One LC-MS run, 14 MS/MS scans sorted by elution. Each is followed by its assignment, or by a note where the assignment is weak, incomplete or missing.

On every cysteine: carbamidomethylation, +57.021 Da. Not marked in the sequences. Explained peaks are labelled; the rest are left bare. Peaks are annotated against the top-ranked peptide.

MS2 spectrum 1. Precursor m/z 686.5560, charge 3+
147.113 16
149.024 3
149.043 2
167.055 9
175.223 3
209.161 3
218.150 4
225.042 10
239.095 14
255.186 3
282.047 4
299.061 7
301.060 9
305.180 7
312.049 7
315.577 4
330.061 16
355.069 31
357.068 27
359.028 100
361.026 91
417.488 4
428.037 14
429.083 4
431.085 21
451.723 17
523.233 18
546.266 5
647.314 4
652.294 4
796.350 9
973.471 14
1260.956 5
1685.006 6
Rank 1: unknown
Neutral mass: 2056.646 Da

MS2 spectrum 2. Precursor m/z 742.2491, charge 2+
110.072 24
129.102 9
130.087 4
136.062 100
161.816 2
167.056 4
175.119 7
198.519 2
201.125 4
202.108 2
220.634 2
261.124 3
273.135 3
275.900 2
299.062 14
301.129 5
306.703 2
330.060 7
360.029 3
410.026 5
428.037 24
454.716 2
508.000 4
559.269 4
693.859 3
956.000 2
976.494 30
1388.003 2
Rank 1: no peptide assigned
Neutral mass: 1482.484 Da

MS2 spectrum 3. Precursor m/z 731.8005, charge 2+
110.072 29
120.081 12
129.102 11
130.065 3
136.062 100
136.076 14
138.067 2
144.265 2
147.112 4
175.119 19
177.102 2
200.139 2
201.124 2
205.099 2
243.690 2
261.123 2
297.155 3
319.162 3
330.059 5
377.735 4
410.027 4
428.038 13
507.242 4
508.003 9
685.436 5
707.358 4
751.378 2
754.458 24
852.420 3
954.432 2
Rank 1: unidentified
Neutral mass: 1461.586 Da

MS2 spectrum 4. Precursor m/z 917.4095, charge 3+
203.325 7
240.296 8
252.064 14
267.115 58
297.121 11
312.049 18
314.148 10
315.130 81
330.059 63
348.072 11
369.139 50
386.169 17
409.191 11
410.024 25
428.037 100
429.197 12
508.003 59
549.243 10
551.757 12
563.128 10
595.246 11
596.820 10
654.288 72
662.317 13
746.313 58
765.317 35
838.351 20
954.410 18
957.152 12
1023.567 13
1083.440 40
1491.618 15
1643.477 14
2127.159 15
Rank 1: not identified
Neutral mass: 2749.207 Da

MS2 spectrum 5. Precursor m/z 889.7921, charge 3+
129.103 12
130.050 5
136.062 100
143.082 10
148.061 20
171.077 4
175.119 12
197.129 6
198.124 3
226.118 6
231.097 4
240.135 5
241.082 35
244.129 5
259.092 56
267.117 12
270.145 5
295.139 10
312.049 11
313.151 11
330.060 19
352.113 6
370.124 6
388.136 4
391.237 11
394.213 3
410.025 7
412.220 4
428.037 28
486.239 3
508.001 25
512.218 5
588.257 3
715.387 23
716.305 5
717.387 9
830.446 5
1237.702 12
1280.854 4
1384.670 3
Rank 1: no peptide assigned
Neutral mass: 2666.354 Da

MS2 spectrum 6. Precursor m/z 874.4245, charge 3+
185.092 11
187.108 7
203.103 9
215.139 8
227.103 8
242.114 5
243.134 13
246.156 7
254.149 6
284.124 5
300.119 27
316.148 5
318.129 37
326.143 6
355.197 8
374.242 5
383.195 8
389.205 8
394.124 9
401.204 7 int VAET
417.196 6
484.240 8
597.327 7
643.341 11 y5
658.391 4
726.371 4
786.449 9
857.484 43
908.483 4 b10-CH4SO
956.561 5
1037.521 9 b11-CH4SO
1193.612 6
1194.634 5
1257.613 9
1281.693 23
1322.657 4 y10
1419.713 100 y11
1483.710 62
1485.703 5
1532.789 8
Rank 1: AGINAEVM[+15.9949]VAETPHEERQAM[+15.9949]IHR
Conf.: 40%
Runners-up: another sequence or form (prob. 60%)
Neutral mass: 2620.252 Da
Probably mixed in: YDDAPNNVAQAVIEAR [z=2] - 246.156 [y2], 394.124 [b3], 658.391 [y6], 786.449 [y7], 857.484 [y8], 1281.693 [y12]

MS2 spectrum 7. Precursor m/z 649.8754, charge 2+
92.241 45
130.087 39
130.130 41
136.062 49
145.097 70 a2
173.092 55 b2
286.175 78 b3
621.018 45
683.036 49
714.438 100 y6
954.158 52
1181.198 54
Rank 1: TALAIDAIINQR
Conf.: 65%
Runners-up: another sequence or form (prob. 35%)
Neutral mass: 1297.736 Da

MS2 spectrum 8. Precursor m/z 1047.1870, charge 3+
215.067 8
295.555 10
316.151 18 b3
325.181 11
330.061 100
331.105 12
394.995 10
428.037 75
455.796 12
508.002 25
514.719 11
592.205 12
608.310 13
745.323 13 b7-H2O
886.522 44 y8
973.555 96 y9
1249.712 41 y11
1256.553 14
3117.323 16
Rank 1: VTDVSCTVSVNGQGSDANVYLSPVTLTEVK
Conf.: 60%
Runners-up: another sequence or form (prob. 40%)
Neutral mass: 3138.539 Da

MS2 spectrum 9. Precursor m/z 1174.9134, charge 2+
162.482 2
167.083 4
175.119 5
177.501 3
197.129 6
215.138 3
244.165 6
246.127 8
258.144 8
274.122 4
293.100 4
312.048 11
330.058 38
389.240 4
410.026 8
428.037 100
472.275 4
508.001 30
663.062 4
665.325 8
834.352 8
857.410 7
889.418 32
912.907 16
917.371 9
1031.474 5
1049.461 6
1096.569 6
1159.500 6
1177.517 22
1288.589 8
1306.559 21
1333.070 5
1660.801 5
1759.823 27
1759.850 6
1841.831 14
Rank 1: no confident match
Neutral mass: 2347.812 Da

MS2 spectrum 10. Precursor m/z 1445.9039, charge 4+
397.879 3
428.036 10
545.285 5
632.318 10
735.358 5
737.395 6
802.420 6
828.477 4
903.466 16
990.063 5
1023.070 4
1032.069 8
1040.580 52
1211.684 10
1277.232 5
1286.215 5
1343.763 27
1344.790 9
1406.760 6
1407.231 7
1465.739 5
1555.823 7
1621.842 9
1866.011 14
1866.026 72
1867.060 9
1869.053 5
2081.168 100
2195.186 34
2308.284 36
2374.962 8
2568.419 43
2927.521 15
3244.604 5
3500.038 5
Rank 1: unknown
Neutral mass: 5779.586 Da

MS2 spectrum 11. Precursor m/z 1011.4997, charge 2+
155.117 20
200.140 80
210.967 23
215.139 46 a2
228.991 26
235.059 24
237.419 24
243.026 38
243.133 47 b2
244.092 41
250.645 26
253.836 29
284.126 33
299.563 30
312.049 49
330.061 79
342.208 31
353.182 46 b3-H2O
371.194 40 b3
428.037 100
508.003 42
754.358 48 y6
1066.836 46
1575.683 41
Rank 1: IEQLADEIENIYSDLEK
Conf.: 60%
Runners-up: another sequence or form (prob. 40%)
Neutral mass: 2020.985 Da

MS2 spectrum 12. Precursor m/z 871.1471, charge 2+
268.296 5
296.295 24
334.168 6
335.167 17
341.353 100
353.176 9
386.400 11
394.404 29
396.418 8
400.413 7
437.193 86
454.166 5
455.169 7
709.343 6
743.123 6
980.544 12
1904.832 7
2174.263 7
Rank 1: unidentified
Neutral mass: 1740.280 Da

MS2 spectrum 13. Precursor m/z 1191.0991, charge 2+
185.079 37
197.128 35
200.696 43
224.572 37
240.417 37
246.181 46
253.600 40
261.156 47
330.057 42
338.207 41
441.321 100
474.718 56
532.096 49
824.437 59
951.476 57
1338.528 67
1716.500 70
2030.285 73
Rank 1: unassigned
Neutral mass: 2380.184 Da

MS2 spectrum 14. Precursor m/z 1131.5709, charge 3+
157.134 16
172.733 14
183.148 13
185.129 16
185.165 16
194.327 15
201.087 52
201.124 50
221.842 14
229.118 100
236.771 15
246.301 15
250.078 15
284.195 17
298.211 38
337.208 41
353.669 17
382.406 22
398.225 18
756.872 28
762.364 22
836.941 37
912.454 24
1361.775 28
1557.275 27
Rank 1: unassigned
Neutral mass: 3391.691 Da

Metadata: Runs appear to be phosphoproteomic analyses (HAMMOC phosphopeptide enrichment) of Klebsiella pneumoniae and a magA-related sample. Proteins were subjected to digestion with trypsin.